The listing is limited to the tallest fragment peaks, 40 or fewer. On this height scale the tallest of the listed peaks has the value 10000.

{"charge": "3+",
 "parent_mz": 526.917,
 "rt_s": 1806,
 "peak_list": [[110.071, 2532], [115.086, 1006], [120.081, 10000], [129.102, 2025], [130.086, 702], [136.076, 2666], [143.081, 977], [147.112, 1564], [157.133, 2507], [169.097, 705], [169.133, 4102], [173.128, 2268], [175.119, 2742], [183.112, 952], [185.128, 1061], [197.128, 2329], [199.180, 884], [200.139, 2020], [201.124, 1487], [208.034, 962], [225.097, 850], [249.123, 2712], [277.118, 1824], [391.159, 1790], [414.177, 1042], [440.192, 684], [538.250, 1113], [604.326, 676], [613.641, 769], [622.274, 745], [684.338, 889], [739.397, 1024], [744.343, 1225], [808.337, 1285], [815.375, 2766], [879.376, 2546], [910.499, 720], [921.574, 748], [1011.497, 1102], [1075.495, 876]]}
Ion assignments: 175.119: y1+ +R, 622.274: y4+ +YM[Oxidation]H, 808.337: y6+ +GE, 879.376: y7+ +A, 440.192: y7++, 1075.495: y9+ +PV, 538.250: y9++, 277.118: b2+ +FE, 391.159: b3+ +N, 744.343: y6-CH4SO+, 815.375: y7-CH4SO+, 1011.497: y9-CH4SO+, 249.123: a2+, 169.133: internal-PV-CO, 197.128: internal-PV, 110.071: immonium H, 120.081: immonium F, 136.076: immonium Y
Sequence: FENLPVAGEYM[Oxidation]HR, 99%
Calculated monoisotopic mass: 1577.7297 Da
Share of listed intensity explained: 62%
Backbone bonds with an ion: 7 of 12
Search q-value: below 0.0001

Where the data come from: The sample was digested using trypsin. Spectra were acquired by HCD fragmentation; the instrument was Q Exactive.